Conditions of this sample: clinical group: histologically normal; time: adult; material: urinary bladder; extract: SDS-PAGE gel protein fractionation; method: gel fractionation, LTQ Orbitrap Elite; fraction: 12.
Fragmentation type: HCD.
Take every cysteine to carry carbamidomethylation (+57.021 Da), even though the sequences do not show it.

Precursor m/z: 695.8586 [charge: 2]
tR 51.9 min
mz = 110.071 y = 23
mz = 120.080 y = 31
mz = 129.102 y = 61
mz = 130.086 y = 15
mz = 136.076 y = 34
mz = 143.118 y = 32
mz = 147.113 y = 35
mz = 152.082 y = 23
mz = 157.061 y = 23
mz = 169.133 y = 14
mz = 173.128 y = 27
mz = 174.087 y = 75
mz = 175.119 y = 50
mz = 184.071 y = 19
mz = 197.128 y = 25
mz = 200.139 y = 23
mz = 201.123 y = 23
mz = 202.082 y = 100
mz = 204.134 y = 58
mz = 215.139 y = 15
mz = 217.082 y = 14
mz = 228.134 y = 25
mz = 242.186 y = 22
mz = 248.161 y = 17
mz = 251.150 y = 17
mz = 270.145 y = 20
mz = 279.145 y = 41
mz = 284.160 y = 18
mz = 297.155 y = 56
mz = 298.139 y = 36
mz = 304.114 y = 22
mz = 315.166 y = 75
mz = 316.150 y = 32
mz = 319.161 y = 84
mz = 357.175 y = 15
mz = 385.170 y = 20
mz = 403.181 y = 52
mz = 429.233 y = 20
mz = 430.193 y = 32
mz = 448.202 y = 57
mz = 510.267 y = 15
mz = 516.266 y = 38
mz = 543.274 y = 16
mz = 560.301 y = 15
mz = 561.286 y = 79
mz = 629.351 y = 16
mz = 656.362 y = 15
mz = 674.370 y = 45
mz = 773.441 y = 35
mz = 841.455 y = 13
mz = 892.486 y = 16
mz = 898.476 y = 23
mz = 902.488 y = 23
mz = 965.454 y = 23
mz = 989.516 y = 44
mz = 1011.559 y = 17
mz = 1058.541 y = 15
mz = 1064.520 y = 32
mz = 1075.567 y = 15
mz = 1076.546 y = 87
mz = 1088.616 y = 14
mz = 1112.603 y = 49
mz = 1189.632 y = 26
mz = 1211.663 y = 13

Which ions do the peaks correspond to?
202.082: b2; 1076.546: y10; 319.161: y3; 561.286: y5; 174.087: a2; 315.166: b3; 129.102: y1-H2O; 204.134: y2; 448.202: y4; 297.155: b3-H2O; 403.181: int. SSEV; 674.370: y6; 989.516: y9; 298.139: b3-NH3; 773.441: y7; 147.113: y1; 430.193: y4-H2O; 316.150: int. SEV; 173.128: int. SL-CO; 1189.632: y11; 201.123: int. SL; 902.488: y8; 304.114: int. SSE; 385.170: b4-NH3; 429.233: int. SEVI; 184.071: b2-H2O; 543.274: y5-H2O; 1058.541: y10-H2O; 130.086: y1-NH3; 656.362: y6-H2O; 217.082: int. SE

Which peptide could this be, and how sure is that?
1. NSLSSEVILEN(deam)GK (99%)

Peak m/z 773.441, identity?
m/z 773.441, ion y7, the last 7 residues (VILENGK), charge 1+.